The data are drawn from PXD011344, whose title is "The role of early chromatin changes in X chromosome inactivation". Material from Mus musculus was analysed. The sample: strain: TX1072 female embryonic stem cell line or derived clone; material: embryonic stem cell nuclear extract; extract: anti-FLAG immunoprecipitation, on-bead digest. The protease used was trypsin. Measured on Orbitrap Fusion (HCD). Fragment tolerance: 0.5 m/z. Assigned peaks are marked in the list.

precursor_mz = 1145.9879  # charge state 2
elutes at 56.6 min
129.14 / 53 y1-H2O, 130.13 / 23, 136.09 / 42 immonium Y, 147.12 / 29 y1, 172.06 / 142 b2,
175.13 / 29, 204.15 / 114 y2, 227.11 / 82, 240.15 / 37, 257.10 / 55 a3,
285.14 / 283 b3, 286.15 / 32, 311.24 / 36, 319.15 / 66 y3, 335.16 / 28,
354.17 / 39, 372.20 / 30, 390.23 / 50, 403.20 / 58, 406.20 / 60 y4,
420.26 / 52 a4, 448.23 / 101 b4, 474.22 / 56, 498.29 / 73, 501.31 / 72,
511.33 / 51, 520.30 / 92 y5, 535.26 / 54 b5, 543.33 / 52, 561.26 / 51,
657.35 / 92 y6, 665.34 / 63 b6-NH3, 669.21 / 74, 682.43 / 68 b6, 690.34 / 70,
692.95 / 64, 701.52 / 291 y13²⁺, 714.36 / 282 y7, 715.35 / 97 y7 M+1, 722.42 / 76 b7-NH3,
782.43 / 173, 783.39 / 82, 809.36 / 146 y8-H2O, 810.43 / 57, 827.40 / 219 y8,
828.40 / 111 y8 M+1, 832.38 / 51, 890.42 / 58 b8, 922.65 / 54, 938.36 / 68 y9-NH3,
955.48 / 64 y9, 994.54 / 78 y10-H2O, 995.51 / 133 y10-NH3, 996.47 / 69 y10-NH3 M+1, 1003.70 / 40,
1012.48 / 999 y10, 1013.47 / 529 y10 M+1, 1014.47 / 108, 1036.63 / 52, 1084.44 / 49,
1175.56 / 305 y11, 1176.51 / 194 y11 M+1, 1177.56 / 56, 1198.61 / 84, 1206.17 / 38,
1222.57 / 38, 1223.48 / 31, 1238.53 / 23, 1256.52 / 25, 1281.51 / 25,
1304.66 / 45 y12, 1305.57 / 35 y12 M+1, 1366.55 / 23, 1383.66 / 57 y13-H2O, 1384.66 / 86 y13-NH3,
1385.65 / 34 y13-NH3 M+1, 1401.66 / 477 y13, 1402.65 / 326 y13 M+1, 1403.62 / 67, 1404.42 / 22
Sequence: GNLYSFGC[+47.9847]PEYGQLGHNSDGK [0.90]
Calculated mass: 2289.9597 Da
Mass error: +0.7 ppm
Protein match: Protein RCC2 (Rcc2, Q8BK67)
Protein positions: 271-291
Protein's organism: Mus musculus
Measured neutral mass: 2289.961 Da